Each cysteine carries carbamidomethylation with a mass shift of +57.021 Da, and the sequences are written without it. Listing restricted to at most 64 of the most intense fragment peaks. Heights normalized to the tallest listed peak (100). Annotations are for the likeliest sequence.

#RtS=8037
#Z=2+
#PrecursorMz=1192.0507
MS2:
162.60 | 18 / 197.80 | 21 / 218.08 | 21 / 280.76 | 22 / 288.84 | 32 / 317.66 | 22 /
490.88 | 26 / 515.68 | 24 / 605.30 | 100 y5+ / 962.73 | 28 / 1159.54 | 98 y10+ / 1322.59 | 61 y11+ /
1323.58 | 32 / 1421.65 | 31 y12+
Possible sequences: {"AIGFGNDTWVYPDINDPEFGR": "60%"}

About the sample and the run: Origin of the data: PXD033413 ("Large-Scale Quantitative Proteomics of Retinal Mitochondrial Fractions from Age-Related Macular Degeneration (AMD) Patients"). Sample species: Homo sapiens. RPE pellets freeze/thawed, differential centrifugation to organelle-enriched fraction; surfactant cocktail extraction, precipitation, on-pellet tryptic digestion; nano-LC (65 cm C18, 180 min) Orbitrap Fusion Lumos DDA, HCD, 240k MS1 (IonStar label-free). Enzyme: trypsin. Measured on Orbitrap Fusion Lumos.